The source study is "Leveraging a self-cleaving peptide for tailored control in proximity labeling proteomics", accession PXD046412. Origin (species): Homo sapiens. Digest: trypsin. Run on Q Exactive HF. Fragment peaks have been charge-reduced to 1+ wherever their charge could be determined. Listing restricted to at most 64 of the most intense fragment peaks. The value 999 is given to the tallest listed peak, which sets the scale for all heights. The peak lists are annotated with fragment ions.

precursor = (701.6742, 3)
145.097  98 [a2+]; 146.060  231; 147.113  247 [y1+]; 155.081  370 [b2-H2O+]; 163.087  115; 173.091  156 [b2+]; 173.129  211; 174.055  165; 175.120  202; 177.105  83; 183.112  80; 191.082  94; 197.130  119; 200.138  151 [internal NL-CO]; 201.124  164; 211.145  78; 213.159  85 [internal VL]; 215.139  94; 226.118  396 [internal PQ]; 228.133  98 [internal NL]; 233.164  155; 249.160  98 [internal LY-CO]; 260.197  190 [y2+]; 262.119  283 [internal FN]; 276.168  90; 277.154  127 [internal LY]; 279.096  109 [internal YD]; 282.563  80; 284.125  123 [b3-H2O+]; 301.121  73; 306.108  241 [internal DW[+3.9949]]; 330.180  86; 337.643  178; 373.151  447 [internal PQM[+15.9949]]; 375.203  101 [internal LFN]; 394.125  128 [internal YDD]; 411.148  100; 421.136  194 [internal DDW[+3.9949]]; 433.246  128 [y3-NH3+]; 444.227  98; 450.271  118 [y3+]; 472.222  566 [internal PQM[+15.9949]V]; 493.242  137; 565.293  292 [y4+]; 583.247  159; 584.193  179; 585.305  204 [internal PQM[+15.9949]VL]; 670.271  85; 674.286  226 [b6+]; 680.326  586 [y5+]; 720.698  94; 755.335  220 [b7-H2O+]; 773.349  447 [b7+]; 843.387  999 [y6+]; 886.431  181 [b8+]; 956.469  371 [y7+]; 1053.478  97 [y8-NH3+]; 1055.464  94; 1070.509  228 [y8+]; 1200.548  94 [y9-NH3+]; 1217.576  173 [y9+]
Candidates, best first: {"ATEPQM[+15.9949]VLFNLYDDW[+3.9949]LK": "90%"}
Elemental formula: C96H143N21O30S | Share of listed intensity explained: 73% | Bonds covered: 12 of 16 | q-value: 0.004 | Protein match: Pre-mRNA-processing-splicing factor 8 (PRPF8, Q6P2Q9) | Taxon: Homo sapiens | Observed mass: 2102.001 Da